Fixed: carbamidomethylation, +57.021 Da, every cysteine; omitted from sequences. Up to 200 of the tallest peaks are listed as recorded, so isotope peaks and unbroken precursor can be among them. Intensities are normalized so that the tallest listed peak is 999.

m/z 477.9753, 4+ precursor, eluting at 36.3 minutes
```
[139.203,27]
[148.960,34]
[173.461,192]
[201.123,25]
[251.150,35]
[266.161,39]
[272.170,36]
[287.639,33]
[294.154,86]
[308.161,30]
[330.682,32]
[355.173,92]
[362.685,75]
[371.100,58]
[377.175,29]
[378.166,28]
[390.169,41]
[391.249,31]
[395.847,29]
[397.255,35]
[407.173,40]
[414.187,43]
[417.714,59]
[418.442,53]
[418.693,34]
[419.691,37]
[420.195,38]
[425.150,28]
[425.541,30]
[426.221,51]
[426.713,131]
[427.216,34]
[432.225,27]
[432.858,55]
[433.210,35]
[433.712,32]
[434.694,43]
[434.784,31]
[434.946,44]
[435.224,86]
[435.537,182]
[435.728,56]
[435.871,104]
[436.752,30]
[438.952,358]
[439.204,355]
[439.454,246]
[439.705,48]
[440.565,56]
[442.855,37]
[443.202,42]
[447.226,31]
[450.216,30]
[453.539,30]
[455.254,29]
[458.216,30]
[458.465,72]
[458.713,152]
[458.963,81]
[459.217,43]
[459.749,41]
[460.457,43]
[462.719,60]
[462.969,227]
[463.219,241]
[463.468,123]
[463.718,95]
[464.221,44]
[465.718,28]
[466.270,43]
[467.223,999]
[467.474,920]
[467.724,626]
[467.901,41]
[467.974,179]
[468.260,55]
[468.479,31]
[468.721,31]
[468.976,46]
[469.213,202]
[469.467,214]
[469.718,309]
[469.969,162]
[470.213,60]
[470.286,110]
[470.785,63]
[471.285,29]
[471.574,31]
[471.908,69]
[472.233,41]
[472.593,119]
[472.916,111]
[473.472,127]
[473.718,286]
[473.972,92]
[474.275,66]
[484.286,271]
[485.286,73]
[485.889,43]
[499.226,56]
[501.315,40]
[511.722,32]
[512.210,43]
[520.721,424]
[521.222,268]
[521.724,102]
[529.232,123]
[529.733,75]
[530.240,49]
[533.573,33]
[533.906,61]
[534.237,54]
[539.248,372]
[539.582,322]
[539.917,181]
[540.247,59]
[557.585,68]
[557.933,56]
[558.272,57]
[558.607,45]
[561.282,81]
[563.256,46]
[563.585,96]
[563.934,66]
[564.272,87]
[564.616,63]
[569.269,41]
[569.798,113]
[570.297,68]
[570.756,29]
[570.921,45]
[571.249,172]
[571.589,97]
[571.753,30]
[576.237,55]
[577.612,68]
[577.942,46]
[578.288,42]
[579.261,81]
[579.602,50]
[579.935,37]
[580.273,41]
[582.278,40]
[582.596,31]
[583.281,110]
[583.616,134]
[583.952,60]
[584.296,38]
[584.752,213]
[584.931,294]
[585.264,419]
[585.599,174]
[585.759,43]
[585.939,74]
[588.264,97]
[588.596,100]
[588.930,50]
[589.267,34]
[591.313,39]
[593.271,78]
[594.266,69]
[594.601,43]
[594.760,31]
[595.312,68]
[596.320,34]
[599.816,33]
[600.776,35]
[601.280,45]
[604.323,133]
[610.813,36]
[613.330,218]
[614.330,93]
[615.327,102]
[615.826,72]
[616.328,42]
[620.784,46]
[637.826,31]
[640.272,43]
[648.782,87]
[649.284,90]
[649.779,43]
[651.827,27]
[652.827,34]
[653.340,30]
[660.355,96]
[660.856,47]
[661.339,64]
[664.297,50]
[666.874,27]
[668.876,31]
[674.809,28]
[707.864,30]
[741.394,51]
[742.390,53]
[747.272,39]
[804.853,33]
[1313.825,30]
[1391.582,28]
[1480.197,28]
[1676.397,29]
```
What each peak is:
a2	266.161
b2	294.154
b6²⁺	355.173
y6-NH3²⁺	362.685
b10³⁺	390.169
y3	397.255
b7²⁺	419.691
b7²⁺+i	420.195
y7-H2O²⁺	426.221
y7-NH3²⁺	426.713
y7-NH3²⁺+i	427.216
b11³⁺	432.858
y7²⁺	435.224
y7²⁺+i	435.728
y15⁴⁺	438.952
y11³⁺	439.204
b8²⁺	463.219
b8²⁺+i	463.718
b8²⁺+2i	464.221
y4-H2O	466.270
internal ESLH	467.223
prec-H2O⁴⁺	473.472
prec-NH3⁴⁺	473.718
prec-NH3⁴⁺+i	473.972
y4	484.286
y4+i	485.286
b9-H2O²⁺	511.722
b9-NH3²⁺	512.210
b9²⁺	520.721
b9²⁺+i	521.222
b9²⁺+2i	521.724
y14³⁺	539.248
y14³⁺+i	539.582
y14³⁺+2i	539.917
y14³⁺+3i	540.247
b10-NH3²⁺	576.237
b10²⁺	584.752
y15³⁺	584.931
y15³⁺+i	585.264
y15³⁺+2i	585.599
y15³⁺+3i	585.939
b15³⁺	588.264
b15³⁺+i	588.596
b15³⁺+2i	588.930
b15³⁺+3i	589.267
y5-H2O	595.312
y5-H2O+i	596.320
y10²⁺	600.776
y10²⁺+i	601.280
y5	613.330
y5+i	614.330
b11-NH3²⁺	640.272
b11²⁺	648.782
y11-H2O²⁺	649.284
y6	741.394
b14-NH3²⁺	804.853
ID: [+43.0058]-LHGRSDESDQQESLHK - moderate
Precursor neutral mass: 1907.872 Da

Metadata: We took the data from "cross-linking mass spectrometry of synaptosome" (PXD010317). Sample source (organism): Mus musculus. Sample details: run type: fraction series; strain: C57BL/6; material: hippocampus; extract: synaptosome fraction; treatment: DSSO cross-linking; fraction: SCX fraction 18. Digestion was done with trypsin. The fragmentation method was CID, and the measurements were made on LTQ Orbitrap Elite.